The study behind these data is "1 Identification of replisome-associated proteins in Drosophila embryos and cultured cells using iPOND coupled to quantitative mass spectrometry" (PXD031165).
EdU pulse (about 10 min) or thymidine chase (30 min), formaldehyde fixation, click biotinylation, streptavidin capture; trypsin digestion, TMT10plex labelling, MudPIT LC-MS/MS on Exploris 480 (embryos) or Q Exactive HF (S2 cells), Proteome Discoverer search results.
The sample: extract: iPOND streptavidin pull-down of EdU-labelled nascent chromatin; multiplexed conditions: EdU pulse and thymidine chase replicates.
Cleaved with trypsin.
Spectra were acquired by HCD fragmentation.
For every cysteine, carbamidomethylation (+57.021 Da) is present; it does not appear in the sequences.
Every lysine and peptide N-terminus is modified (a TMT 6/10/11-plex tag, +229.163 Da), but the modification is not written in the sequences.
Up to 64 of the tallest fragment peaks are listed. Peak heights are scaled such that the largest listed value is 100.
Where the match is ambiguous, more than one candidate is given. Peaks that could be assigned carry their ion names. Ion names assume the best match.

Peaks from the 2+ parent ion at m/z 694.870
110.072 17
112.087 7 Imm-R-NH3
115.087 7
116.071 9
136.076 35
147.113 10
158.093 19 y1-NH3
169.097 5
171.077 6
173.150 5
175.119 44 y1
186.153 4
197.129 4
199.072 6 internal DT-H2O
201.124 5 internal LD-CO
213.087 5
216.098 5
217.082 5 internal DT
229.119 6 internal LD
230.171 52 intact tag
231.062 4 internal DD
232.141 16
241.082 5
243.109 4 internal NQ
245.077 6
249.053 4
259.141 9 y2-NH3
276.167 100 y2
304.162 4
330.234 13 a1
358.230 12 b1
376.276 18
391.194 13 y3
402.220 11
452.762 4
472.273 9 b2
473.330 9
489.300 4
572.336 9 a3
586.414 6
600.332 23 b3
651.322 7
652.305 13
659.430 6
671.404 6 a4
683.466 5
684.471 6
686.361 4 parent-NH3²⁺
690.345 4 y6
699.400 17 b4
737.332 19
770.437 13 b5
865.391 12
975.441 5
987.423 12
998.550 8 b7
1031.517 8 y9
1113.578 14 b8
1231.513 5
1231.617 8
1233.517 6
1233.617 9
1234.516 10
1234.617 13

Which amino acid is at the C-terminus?
R, arginine.

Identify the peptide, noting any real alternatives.
QNQVALDDTR - very high, 99%

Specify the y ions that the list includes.
y1, y2, y3, y6 and y9.